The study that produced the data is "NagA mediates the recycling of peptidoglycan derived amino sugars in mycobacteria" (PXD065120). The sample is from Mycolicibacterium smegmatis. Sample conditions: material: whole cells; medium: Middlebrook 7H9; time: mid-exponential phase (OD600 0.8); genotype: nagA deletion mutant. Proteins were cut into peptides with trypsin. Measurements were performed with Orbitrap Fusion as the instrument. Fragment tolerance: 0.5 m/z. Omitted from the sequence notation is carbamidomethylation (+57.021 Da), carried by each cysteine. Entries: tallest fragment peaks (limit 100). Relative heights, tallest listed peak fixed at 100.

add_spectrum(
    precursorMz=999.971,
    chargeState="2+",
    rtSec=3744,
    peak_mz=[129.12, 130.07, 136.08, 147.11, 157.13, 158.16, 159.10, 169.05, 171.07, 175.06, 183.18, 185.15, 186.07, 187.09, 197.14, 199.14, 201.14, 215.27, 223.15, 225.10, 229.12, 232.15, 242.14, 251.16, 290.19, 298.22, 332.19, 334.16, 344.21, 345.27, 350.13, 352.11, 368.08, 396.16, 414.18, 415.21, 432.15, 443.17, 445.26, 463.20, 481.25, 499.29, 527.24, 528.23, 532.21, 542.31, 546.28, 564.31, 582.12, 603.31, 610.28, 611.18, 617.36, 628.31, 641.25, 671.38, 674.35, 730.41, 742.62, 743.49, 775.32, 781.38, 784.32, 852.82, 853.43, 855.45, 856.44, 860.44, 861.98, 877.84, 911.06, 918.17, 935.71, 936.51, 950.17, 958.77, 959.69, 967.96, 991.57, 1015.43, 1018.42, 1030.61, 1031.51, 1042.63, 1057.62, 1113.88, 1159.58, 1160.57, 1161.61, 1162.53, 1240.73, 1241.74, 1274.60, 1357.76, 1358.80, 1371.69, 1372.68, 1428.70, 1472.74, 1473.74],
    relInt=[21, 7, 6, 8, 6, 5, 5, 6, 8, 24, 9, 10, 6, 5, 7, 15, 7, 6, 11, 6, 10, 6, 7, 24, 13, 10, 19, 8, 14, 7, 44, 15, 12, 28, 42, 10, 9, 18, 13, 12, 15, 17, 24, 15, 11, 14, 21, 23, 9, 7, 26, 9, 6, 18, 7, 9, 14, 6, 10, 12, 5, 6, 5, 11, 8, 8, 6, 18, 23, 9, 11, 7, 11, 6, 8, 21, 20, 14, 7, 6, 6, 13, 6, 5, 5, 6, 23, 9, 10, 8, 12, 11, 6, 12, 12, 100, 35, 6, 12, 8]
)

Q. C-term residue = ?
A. R, arginine.

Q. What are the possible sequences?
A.
1. EM[+15.9949]HLTPDEAVWAATAGGAR | 0.99

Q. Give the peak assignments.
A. y1-H2O at 157.13; y1 at 175.06; y2-NH3 at 229.12; b3-H2O at 396.16; b3 at 414.18; b3 iso1 at 415.21; a4 at 499.29; b4 at 527.24; y6 at 532.21; y7 at 603.31; b5-H2O at 610.28; b5-H2O iso1 at 611.18; b5 at 628.31; y8 at 674.35; y9 at 860.44; y17 2+ at 861.98; y18 2+ at 935.71; y11 at 1030.61; y11 iso1 at 1031.51; y12 at 1159.58; y12 iso1 at 1160.57; y13 at 1274.60; y14 at 1371.69; y14 iso1 at 1372.68; y15 at 1472.74; y15 iso1 at 1473.74